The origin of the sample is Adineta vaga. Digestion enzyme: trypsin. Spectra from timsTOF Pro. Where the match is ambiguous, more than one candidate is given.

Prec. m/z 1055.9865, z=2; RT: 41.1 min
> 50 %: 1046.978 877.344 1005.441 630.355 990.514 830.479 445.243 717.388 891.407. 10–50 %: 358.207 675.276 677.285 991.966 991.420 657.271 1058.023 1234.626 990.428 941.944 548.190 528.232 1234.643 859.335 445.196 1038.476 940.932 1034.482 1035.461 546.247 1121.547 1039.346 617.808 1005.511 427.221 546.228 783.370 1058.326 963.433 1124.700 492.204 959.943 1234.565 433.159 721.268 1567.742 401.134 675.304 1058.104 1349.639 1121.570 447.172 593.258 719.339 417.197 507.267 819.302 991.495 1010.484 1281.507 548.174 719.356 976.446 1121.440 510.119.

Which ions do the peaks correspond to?
m/z 358.207: y3+ +PNK
m/z 445.243: y4+ +S
m/z 630.355: y5+ +K[Carbamidomethyl]
m/z 717.388: y6+ +S
m/z 830.479: y7+ +L
m/z 990.514: y8+ +C[Carbamidomethyl]
m/z 1121.547: y9+ +M
m/z 1234.626: y10+ +I
m/z 617.808: y10++
m/z 1349.639: y11+ +D
m/z 783.370: y13++ +ES
m/z 891.407: y15++ +SE
m/z 940.932: y16++ +V
m/z 417.197: b4+
m/z 546.247: b5+ +E
m/z 675.276: b6+ +E
m/z 877.344: b8+ +SD
m/z 990.428: b9+ +I
m/z 1281.507: b11+ +MC[Carbamidomethyl]
m/z 528.232: b5-H2O+
m/z 657.271: b6-H2O+
m/z 859.335: b8-H2O+
m/z 1046.978: prec-H2O++
m/z 433.159: int(SEES)
m/z 445.196: int(VSEE)

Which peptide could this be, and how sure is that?
ETVSEESDIMC[Carbamidomethyl]LSK[Carbamidomethyl]SPNK, 0.90

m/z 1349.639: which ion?
The peak at m/z 1349.639 is the ion y11+, which here means the last 11 residues (DIMCLSKSPNK), charge 1+.

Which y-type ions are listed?
y3, y4, y5, y6, y7, y8, y9, y10, y11, y13, y15 and y16.